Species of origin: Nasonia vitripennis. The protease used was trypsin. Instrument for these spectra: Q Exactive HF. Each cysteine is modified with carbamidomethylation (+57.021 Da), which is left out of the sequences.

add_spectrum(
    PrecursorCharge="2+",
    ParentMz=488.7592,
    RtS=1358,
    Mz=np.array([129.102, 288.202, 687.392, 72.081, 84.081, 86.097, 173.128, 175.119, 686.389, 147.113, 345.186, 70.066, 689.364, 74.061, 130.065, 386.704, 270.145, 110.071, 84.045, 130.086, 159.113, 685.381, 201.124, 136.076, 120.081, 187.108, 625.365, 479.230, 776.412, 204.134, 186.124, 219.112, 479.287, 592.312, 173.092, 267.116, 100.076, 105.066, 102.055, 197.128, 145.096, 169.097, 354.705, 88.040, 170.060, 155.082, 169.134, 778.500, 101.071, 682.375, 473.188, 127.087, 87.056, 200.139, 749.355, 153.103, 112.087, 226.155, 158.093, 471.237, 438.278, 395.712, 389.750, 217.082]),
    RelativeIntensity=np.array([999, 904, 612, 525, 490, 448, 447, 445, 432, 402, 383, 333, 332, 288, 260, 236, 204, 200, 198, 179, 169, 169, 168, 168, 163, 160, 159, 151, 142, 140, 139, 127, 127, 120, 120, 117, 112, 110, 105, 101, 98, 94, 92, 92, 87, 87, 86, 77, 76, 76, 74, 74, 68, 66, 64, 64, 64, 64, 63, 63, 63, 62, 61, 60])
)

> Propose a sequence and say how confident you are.
VSTPLANM[+15.9949]K (0.99)

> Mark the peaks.
70.07 -> imm P, 72.08 -> imm V, 74.06 -> imm T, 84.08 -> imm K-NH3, 86.10 -> imm L/I, 87.06 -> imm N, 129.10 -> y1-H2O+, 130.09 -> y1-NH3+, 147.11 -> y1+, 159.11 -> a2+, 169.10 -> b2-H2O+, 187.11 -> b2+, 270.15 -> b3-H2O+, 345.19 -> y6++, 386.70 -> y7-H2O++, 395.71 -> y7++, 479.23 -> y4+, 592.31 -> y5+, 625.37 -> y6-CH4SO+, 689.36 -> y6+

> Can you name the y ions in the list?
y1, y4, y5, y6 and y7.

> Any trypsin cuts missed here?
No site was missed.